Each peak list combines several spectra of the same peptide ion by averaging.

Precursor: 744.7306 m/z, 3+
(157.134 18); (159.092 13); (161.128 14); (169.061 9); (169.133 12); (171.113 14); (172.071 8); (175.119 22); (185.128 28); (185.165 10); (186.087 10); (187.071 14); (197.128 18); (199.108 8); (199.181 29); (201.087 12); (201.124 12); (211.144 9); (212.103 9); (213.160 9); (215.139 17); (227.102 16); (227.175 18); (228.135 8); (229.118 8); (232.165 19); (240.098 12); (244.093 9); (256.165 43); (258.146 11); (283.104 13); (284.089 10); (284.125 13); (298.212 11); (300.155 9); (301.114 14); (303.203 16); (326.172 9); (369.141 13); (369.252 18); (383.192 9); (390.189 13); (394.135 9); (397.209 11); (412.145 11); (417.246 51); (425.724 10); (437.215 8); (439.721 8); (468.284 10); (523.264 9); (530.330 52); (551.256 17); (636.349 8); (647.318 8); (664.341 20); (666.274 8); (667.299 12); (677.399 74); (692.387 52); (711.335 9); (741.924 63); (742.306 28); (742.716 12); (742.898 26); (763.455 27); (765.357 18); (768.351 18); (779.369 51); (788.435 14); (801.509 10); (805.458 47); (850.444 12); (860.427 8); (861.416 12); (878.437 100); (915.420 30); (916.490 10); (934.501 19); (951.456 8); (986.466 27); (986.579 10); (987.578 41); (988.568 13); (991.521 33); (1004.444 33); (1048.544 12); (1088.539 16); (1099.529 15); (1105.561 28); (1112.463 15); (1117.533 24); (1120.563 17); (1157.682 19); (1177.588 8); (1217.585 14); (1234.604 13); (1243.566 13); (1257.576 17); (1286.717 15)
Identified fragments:
mz,ion
175.12,y1
215.14,a2
300.16,b3
523.26,y8-H2O^2
850.44,b17-H2O^2
1120.56,y9
Possible sequences:
  IEGFGPIGVGGKGQEQYVQLR, tentative, 60%

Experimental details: The sample is from Escherichia coli. How were the ions fragmented? By HCD.